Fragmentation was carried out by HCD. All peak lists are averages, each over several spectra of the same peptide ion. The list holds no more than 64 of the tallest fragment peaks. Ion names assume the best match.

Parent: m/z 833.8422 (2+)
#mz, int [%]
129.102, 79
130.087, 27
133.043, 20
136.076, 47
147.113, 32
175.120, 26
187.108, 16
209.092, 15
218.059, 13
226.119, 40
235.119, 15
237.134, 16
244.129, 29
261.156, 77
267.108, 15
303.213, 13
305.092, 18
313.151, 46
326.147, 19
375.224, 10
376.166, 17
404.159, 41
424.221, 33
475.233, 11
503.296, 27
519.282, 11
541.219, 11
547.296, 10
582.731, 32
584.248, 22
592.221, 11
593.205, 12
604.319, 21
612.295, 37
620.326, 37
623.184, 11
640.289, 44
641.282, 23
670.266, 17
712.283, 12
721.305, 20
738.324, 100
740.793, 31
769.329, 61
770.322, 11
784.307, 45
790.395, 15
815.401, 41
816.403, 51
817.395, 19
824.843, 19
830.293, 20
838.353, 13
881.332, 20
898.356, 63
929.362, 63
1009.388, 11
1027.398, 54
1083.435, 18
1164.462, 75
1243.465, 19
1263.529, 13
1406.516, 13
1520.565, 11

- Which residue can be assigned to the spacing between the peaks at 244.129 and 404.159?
  For a gap of 160.030, the match is cysteine (C) with carbamidomethylation, with residue mass 160.031.

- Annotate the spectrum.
  147.113 y1 +K
261.156 y2 +N
424.221 y3 +Y
584.248 y4 +C(+57.02)
738.324 y6 +PG
898.356 y7 +C(+57.02)
1027.398 y8 +E
1164.462 y9 +H
582.731 y9++
1263.529 y10 +V
712.283 y11++ +C(+57.02)
740.793 y12++ +G
784.307 y13++ +S
187.108 b2 +VS
244.129 b3 +G
404.159 b4 +C(+57.02)
640.289 b6 +VH
769.329 b7 +E
929.362 b8 +C(+57.02)
1083.435 b10 +PG
1243.465 b11 +C(+57.02)
1406.516 b12 +Y
1520.565 b13 +N
129.102 y1-H2O
130.087 y1-NH3
721.305 y6-NH3
881.332 y7-NH3
1009.388 y8-H2O
226.119 b3-H2O
376.166 b7-H2O++
612.295 a6
824.843 parent-H2O++
218.059 internal-GC(+57.02)
237.134 internal-VH
267.108 internal-HE
305.092 internal-SGC(+57.02)
592.221 internal-PGC(+57.02)YN
133.043 Imm-C(cam)
136.076 Imm-Y
641.282 b6 iso1
770.322 b7 iso1

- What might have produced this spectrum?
  VSGC(+57.02)VHEC(+57.02)PGC(+57.02)YNK
Assignment confidence: 0.99
Other contenders: nothing close